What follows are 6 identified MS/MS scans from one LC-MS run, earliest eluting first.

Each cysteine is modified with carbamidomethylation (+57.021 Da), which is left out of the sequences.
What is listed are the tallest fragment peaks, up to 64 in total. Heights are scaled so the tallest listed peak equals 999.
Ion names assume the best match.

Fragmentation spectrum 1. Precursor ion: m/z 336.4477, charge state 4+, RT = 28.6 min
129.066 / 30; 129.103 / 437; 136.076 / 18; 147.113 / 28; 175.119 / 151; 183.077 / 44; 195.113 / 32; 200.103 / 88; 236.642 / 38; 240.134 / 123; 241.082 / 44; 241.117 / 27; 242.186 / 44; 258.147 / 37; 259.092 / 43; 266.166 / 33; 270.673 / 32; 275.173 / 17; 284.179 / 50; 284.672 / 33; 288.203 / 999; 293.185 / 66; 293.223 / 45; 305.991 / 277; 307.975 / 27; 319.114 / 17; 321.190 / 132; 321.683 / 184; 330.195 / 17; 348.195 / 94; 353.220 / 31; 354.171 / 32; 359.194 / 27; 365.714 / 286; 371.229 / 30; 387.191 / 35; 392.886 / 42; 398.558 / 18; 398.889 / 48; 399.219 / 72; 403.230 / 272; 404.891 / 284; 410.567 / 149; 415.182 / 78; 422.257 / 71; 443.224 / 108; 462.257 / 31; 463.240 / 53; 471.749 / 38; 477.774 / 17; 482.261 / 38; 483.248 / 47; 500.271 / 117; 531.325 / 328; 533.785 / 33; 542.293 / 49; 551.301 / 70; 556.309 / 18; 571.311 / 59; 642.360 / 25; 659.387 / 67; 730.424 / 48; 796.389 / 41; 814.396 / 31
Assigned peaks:
m/z 175.119: y1
m/z 200.103: internal-AQ
m/z 240.134: internal-KE-H2O
m/z 241.082: internal-EE-H2O
m/z 242.186: b2
m/z 258.147: internal-KE
m/z 259.092: internal-EE
m/z 266.166: y4²⁺
m/z 288.203: y2
m/z 321.190: y5-H2O²⁺
m/z 321.683: y5-NH3²⁺
m/z 330.195: y5²⁺
m/z 353.220: b3-H2O
m/z 365.714: y6²⁺
m/z 371.229: b3
m/z 387.191: internal-KEE
m/z 403.230: y3
m/z 410.567: y10³⁺
m/z 422.257: y7²⁺
m/z 443.224: internal-AQKD
m/z 477.774: y8-H2O²⁺
m/z 482.261: b4-H2O
m/z 483.248: b4-NH3
m/z 500.271: b4
m/z 531.325: y4
m/z 542.293: y9-H2O²⁺
m/z 551.301: y9²⁺
m/z 642.360: y5-NH3
m/z 659.387: y5
m/z 730.424: y6
Top candidate: LKEELAQKDIR
Conf.: 0.99
Molecular formula: C58H103N17O19
Protein's organism: Homo sapiens
Residues whose order the peaks leave open: none

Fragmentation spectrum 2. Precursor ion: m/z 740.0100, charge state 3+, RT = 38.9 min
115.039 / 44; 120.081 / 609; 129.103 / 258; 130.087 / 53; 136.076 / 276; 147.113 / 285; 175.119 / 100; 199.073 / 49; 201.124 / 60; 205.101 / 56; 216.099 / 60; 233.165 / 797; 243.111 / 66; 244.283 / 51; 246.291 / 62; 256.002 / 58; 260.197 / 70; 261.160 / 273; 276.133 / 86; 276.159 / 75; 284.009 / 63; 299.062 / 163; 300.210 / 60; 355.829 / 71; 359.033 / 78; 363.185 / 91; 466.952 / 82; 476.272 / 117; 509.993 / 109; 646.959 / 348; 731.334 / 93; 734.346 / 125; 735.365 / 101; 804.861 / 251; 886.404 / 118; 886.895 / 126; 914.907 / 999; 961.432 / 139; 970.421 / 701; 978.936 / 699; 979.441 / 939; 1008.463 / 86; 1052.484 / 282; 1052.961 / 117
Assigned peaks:
m/z 120.081: imm(F)
m/z 129.103: y1-H2O
m/z 130.087: y1-NH3
m/z 136.076: imm(Y)
m/z 147.113: y1
m/z 201.124: internal-LS
m/z 233.165: a2
m/z 261.160: b2
m/z 276.133: internal-FQ
m/z 276.159: y2
m/z 363.185: y3
m/z 476.272: y4
m/z 731.334: y12-H2O²⁺
m/z 804.861: y13²⁺
m/z 886.404: y14²⁺
m/z 914.907: y15²⁺
m/z 970.421: y16-NH3²⁺
m/z 978.936: y16²⁺
m/z 979.441: y16²⁺ iso1
m/z 1052.484: y17²⁺
Top candidate: LFQGYETEEREETELSEK picked at isotope +1
Conf.: 0.90
Molecular formula: C95H145N23O38
Protein's organism: Homo sapiens
Residues whose order the peaks leave open: E6-E14

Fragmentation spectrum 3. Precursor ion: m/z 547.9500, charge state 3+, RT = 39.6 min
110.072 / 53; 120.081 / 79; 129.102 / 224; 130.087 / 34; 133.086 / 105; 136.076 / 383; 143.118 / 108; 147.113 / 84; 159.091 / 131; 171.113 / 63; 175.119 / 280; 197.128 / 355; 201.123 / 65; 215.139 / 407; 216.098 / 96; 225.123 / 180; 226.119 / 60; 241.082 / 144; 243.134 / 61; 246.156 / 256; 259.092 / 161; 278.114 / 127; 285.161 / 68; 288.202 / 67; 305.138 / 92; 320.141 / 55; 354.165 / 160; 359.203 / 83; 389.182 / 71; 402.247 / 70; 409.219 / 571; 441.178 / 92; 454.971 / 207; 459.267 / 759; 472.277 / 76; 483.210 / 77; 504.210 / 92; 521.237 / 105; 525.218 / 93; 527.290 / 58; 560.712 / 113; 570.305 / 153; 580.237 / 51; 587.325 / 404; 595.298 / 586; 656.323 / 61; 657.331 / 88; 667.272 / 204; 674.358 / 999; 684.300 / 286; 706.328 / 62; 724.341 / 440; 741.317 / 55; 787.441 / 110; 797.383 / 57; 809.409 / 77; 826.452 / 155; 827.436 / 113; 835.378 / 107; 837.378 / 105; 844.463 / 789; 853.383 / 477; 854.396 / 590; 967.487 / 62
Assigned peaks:
m/z 136.076: imm(Y)
m/z 143.118: internal-IG-CO
m/z 171.113: internal-IG
m/z 175.119: y1
m/z 201.123: internal-LS
m/z 216.098: internal-SQ
m/z 226.119: b2-H2O
m/z 278.114: internal-YN
m/z 288.202: y2
m/z 389.182: b3-H2O
m/z 402.247: y3
m/z 441.178: internal-YNY
m/z 459.267: y4
m/z 504.210: b4-NH3
m/z 521.237: b4
m/z 570.305: y5-NH3
m/z 587.325: y5
m/z 657.331: y6-NH3
m/z 667.272: b5-NH3
m/z 674.358: y6
m/z 684.300: b5
m/z 787.441: y7
m/z 797.383: b6
m/z 826.452: y8-H2O
m/z 827.436: y8-NH3
m/z 837.378: b7-NH3
m/z 844.463: y8
m/z 854.396: b7
m/z 967.487: b8
Top candidate: DKYNYIGLSQGNLR picked at isotope +1
Conf.: 0.90
Molecular formula: C72H113N21O23
Protein's organism: Homo sapiens
Residues whose order the peaks leave open: D1-N4

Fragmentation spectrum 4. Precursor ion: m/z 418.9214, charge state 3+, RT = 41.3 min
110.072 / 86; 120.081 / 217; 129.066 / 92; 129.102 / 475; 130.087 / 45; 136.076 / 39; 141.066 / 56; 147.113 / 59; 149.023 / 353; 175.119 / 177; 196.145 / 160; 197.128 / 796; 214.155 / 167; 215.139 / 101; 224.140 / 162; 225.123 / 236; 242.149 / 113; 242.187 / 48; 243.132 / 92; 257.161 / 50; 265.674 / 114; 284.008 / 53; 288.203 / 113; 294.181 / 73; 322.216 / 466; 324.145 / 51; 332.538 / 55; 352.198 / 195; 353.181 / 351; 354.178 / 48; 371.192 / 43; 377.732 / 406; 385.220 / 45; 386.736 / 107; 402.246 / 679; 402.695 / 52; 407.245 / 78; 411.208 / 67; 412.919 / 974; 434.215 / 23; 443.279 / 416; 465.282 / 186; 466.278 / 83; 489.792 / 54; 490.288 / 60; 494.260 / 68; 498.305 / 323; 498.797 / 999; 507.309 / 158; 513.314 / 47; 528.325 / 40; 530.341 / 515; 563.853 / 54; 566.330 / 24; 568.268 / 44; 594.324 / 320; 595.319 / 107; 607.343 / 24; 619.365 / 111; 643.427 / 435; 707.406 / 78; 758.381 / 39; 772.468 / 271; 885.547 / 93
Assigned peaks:
m/z 175.119: y1
m/z 214.155: a2
m/z 215.139: internal-LE-CO
m/z 224.140: b2-H2O
m/z 225.123: b2-NH3
m/z 242.149: b2
m/z 242.187: internal-LK
m/z 243.132: internal-LE
m/z 257.161: y4-NH3²⁺
m/z 265.674: y4²⁺
m/z 288.203: y2
m/z 322.216: y5²⁺
m/z 352.198: b3-H2O
m/z 353.181: b3-NH3
m/z 371.192: internal-QLE
m/z 377.732: y6-H2O²⁺
m/z 385.220: y3-NH3
m/z 386.736: y6²⁺
m/z 402.246: y3
m/z 412.919: p-H2O³⁺
m/z 443.279: y7²⁺
m/z 465.282: b4-H2O
m/z 498.305: y8-H2O²⁺
m/z 498.797: y8-NH3²⁺
m/z 507.309: y8²⁺
m/z 513.314: y4-NH3
m/z 530.341: y4
m/z 563.853: y9²⁺
m/z 594.324: b5-H2O
m/z 643.427: y5
m/z 707.406: b6-H2O
m/z 772.468: y6
m/z 885.547: y7
Top candidate: QLQLELKNLR
Conf.: 0.99
Molecular formula: C55H99N17O16
Protein's organism: Homo sapiens
Residues whose order the peaks leave open: none

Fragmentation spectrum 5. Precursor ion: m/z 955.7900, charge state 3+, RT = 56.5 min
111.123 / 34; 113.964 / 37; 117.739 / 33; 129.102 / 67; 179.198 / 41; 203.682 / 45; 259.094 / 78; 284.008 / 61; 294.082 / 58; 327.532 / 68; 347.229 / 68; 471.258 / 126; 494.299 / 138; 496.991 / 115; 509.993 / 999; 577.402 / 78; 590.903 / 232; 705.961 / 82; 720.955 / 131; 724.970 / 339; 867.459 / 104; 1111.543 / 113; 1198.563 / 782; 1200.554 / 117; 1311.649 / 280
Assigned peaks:
m/z 129.102: y1-H2O
m/z 347.229: y3
m/z 471.258: b4
m/z 494.299: y4
m/z 867.459: y7
m/z 1111.543: y9
m/z 1198.563: y10
m/z 1311.649: y11
Top candidate: LDKNPNLGEDQAEEISDELMEFSLK picked at isotope +1
Conf.: 0.90
Molecular formula: C122H194N30O47S
Protein's organism: Homo sapiens
Residues whose order the peaks leave open: L1-N4, P5-E14, D17-E18, L19-E21, S23-K25

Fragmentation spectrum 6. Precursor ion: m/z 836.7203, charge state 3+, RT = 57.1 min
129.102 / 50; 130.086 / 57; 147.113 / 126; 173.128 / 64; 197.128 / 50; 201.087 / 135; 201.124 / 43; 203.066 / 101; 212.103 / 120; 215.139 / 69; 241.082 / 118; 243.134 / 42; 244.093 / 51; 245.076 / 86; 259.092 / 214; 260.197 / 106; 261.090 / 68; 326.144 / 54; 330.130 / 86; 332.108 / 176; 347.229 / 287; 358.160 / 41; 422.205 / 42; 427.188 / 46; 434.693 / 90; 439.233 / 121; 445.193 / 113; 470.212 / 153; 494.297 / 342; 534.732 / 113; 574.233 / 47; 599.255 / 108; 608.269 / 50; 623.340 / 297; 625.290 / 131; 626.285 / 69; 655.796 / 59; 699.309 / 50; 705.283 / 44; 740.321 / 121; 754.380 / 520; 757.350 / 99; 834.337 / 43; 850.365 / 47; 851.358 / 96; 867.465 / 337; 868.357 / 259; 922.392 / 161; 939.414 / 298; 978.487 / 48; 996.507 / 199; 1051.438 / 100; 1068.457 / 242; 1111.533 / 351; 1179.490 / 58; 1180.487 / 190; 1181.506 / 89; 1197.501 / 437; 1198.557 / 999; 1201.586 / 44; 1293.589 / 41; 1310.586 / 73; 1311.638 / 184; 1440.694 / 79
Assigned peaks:
m/z 129.102: y1-H2O
m/z 130.086: y1-NH3
m/z 147.113: y1
m/z 173.128: internal-IS-CO
m/z 201.087: internal-AE
m/z 201.124: internal-IS
m/z 203.066: internal-SD
m/z 212.103: b2
m/z 215.139: internal-EI-CO
m/z 241.082: internal-EE-H2O
m/z 243.134: internal-EI
m/z 244.093: internal-DQ
m/z 245.076: internal-ED
m/z 259.092: internal-EE
m/z 260.197: y2
m/z 261.090: internal-ME
m/z 326.144: b3
m/z 330.130: internal-AEE
m/z 332.108: internal-SDE
m/z 347.229: y3
m/z 358.160: internal-DEL
m/z 422.205: b4-NH3
m/z 439.233: b4
m/z 445.193: internal-EISD
m/z 494.297: y4
m/z 608.269: b6-NH3
m/z 623.340: y5
m/z 625.290: b6
m/z 740.321: b7
m/z 754.380: y6
m/z 850.365: b8-H2O
m/z 851.358: b8-NH3
m/z 867.465: y7
m/z 922.392: b9-NH3
m/z 939.414: b9
m/z 978.487: y8-H2O
m/z 996.507: y8
m/z 1051.438: b10-NH3
m/z 1068.457: b10
m/z 1111.533: y9
m/z 1179.490: b11-H2O
m/z 1197.501: b11
m/z 1198.557: y10
m/z 1310.586: b12
m/z 1311.638: y11
m/z 1440.694: y12
Top candidate: NPNLGEDQAEEISDELMEFSLK
Conf.: 0.90
Runners-up: PNNLGEDQAEEISDELMEFSLK [0.10]
These differ by one swap of neighbours.
Molecular formula: C106H166N26O42S
Protein's organism: Homo sapiens
Residues whose order the peaks leave open: N1-P2, G5-E6, Q8-A9

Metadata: Species: Homo sapiens. Enzymatic digestion was performed using trypsin. The spectra were recorded with HCD fragmentation.